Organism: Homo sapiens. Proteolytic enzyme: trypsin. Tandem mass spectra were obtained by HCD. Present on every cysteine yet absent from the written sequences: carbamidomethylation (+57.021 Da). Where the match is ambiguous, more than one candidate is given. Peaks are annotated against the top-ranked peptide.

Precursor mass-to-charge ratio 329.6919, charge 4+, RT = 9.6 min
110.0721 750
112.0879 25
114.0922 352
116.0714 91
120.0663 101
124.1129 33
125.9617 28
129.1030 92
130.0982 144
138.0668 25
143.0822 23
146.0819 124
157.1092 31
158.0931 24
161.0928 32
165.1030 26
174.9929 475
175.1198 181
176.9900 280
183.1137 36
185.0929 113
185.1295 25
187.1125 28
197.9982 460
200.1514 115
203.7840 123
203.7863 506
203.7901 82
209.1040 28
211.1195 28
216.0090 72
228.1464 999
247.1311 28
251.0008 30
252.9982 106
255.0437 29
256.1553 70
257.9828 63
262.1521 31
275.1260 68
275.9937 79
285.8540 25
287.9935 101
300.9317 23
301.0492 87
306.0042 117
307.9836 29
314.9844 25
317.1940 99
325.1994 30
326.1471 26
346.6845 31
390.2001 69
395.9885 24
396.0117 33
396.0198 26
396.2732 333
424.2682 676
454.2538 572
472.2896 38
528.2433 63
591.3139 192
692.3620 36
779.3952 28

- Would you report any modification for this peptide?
  Nope.

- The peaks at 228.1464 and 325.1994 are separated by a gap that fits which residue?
  A residue mass of 97.0528, that of proline (P), matches the observed gap of 97.0530.

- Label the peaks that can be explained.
  175.1198,y1 +R
317.1940,y3 +AA
454.2538,y4 +H
591.3139,y5 +H
692.3620,y6 +T
346.6845,y6^2
779.3952,y7 +S
390.2001,y7^2
228.1464,b2 +RA
325.1994,b3 +P
424.2682,b4 +V
157.1092,y1-18
158.0931,y1-17
211.1195,b2-17
200.1514,a2
396.2732,a4
143.0822,int(AA)
209.1040,int(HA)
247.1311,int(HH-28)
275.1260,int(HH)
326.1471,int(STH)
110.0721,H immonium
112.0879,R-17 immonium

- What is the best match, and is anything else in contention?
  #1 RAPVLSTHHAAR (secure, 99%)

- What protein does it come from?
  Histone-lysine N-methyltransferase KMT5C (KMT5C, Q86Y97), residues 342 to 353.